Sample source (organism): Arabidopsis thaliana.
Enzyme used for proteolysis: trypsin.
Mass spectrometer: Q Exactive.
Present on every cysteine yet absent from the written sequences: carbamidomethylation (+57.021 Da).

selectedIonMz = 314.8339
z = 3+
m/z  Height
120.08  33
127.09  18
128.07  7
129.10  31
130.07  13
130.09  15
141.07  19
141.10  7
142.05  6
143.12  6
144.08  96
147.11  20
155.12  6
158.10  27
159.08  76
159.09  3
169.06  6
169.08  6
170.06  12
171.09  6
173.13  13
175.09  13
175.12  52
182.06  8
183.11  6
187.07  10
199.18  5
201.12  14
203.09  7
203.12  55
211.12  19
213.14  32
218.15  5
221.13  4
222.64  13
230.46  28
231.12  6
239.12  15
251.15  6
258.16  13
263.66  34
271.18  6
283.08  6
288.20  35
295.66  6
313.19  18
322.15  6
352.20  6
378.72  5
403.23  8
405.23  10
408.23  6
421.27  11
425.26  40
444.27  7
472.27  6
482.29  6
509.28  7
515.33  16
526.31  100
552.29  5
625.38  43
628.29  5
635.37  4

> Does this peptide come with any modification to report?
No modifications to list.

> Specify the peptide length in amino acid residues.
Number of residues: 8.

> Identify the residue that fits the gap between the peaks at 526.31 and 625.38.
The gap comes to 99.07. The residue that fits is valine (V), residue mass 99.07.

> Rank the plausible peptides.
DAMVTHLR, 99%

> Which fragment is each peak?
526.31,y4+
159.08,a2+
203.12,int(MV-CO)
175.12,y1+
625.38,y5+
425.26,y3+
288.20,y2+
263.66,y4++
213.14,y3++
211.12,int(TH-CO)
313.19,y5++
239.12,int(TH)
201.12,int(VT)
173.13,int(VT-CO)
175.09,int(AM-CO)
405.23,y7-H2O++
187.07,b2+
203.09,int(AM)
509.28,y4-NH3+
183.11,int(VT-H2O)
231.12,int(MV)
271.18,y2-NH3+
251.15,int(HL)
408.23,y3-NH3+
169.06,b2-H2O+
352.20,int(THL)
378.72,y6++